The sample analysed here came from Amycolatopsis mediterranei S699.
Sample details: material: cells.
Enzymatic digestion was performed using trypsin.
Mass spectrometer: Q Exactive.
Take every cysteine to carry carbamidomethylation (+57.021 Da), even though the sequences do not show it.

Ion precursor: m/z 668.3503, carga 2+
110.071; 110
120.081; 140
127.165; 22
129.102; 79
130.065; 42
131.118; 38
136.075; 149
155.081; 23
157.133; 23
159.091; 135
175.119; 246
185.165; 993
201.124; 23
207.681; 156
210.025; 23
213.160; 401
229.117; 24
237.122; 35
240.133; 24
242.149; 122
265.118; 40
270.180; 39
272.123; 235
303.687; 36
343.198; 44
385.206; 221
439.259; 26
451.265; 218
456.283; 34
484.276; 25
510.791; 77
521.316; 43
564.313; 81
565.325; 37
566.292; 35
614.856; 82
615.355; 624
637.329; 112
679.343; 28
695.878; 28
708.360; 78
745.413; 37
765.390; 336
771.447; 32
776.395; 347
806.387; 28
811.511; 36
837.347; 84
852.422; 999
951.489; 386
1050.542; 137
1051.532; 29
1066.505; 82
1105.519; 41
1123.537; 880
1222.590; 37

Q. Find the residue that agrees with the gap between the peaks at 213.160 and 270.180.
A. With a residue mass of 57.021, glycine (G) matches the gap of 57.020.

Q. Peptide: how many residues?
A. 13 amino acid residues.

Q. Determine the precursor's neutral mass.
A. (m/z − 1.00728) × 2 = 1334.686 Da.

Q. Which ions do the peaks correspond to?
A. Y immonium at 136.075, y1 at 175.119, a2 at 185.165, b2 at 213.160, b3 at 270.180, int(VGD) at 272.123, b4 at 385.206, y3 at 451.265, a5 at 456.283, b5 at 484.276, y4 at 566.292, y5 at 637.329, y6 at 708.360, y7 at 765.390, y8 at 852.422, y9 at 951.489, y10 at 1066.505, y11-H2O at 1105.519, y11 at 1123.537

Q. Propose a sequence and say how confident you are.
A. {"LVGDVSGAADYLR": 0.99}

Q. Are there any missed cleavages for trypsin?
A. Zero missed sites.